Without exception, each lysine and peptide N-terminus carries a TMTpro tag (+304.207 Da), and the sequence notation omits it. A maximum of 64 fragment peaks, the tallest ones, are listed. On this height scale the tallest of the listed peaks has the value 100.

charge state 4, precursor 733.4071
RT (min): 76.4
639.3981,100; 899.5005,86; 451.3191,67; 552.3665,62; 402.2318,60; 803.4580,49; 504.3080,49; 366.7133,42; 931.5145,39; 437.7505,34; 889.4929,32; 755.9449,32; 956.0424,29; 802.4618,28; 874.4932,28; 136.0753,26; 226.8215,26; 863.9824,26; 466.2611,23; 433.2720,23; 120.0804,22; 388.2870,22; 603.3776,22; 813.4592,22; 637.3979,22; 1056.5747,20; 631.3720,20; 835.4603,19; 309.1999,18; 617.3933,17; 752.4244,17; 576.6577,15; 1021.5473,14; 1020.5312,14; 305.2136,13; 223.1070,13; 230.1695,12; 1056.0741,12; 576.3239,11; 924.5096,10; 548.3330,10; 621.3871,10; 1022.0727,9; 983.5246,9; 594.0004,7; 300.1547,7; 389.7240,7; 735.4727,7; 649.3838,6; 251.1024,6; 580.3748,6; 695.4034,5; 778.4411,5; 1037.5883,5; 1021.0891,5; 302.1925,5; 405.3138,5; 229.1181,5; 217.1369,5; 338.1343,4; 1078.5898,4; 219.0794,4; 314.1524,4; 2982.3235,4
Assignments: imm. F 120.0804, imm. Y 136.0753, internal MS 219.0794, internal SY-CO 223.1070, internal LD 229.1181, internal SY 251.1024, internal ALD 300.1547, whole tag 305.2136, internal SYS 338.1343, b1 433.2720, y1 451.3191, b2 504.3080, internal KD 548.3330, y2 552.3665, internal FK 580.3748, b3 617.3933, y3-H2O 621.3871, internal KDT-H2O 631.3720, internal GFK 637.3979, y3 639.3981, internal KDT 649.3838, internal FKD 695.4034, internal GFKD 752.4244, b9^2 755.9449, y4 802.4618, b5 803.4580, b10^2 813.4592, b11^2 863.9824, b6 874.4932, y5 889.4929, b12^2 899.5005, b7 931.5145, b13^2 956.0424, y6 1020.5312, b15-H2O^2 1056.0741, b15-NH3^2 1056.5747, b8 1078.5898
Putative IDs:
* QALDAAGFKDTAIMSYSTK (prob. 0.99)
PTMs: only the fixed ones
Molecular formula: C112[13C]21H215N25[15N]6O39S
Precursor mass error: -1.6 ppm
Bond coverage: 17 of 18
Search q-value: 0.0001
Residues the ladder does not order: D4-A5

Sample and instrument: The proteins underwent trypsin digestion. Data were collected on Orbitrap Fusion Lumos.